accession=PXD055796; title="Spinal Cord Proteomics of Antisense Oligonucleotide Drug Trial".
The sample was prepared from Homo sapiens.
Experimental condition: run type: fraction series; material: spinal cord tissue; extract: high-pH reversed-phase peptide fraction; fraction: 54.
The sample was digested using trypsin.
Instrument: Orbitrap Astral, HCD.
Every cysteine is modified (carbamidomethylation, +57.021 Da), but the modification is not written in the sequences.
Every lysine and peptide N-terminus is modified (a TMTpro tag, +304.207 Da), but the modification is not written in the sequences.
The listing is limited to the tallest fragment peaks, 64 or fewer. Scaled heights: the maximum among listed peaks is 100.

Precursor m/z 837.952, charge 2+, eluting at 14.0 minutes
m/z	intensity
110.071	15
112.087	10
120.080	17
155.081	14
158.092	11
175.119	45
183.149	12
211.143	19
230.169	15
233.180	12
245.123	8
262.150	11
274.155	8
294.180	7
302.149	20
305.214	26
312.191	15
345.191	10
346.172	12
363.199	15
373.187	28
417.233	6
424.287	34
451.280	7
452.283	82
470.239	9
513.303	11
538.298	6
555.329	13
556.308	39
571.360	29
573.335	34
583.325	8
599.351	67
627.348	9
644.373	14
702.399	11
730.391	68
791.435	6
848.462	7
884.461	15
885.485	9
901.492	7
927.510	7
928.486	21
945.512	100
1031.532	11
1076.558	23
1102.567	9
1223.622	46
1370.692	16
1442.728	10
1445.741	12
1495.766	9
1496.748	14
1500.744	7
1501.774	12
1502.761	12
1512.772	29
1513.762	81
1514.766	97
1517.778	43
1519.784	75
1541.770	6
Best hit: FFMPGFAPLTSR, very strong, 99%
Molecular formula: C74[13C]7H120N16[15N]2O18S
Intensity explained: 65%
Bonds covered: 10 of 11
Specificity: one end was not made by the enzyme
Stretches of unproven order: P8-L9
Peak assignments:
mz,ion
112.087,imm(R-NH3)
120.080,imm(F)
155.081,internal PG
158.092,y1-NH3+
175.119,y1+
183.149,internal PL-CO
211.143,internal PL
245.123,y2-NH3+
262.150,y2+
294.180,internal PLT-H2O
302.149,internal PGF
305.214,tag ion
312.191,internal PLT
345.191,y3-H2O+
346.172,y3-NH3+
363.199,y3+
373.187,internal PGFA
424.287,a1+
452.283,b1+
470.239,internal PGFAP
555.329,y5-H2O+
556.308,y5-NH3+
571.360,a2+
573.335,y5+
583.325,internal PGFAPL
599.351,b2+
627.348,y6-NH3+
644.373,y6+
702.399,a3+
730.391,b3+
791.435,y7+
848.462,y8+
884.461,b5+
927.510,y9-H2O+
928.486,y9-NH3+
945.512,y9+
1031.532,b6+
1076.558,y10+
1102.567,b7+
1223.622,y11+